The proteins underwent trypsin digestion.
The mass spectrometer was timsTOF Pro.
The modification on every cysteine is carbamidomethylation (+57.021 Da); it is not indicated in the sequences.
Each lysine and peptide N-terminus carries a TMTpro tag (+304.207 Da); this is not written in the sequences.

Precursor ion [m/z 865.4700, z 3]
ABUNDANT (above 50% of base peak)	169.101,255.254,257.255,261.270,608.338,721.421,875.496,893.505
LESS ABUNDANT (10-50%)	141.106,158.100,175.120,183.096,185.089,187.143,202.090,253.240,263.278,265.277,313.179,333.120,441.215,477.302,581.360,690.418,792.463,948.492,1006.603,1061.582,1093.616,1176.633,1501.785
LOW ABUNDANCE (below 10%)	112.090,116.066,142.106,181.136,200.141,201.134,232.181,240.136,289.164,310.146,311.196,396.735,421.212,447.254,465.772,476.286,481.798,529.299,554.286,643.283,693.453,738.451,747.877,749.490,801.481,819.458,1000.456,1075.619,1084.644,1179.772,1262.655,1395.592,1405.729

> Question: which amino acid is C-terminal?
Arginine, R.

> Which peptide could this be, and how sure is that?
  TAMIATISPAASNIEETLSTLR (prob. 99%)

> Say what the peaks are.
- 175.12: y(1)
- 240.14: internal PAA
- 476.29: y(4)
- 477.30: b(2)
- 608.34: b(3)
- 690.42: y(6)
- 721.42: b(4)
- 792.46: b(5)
- 819.46: y(7)
- 875.50: b(6)-H2O
- 893.51: b(6)
- 948.49: y(8)
- 1006.60: b(7)
- 1061.58: y(9)
- 1075.62: b(8)-H2O
- 1093.62: b(8)
- 1262.66: y(11)
- 1501.79: y(14)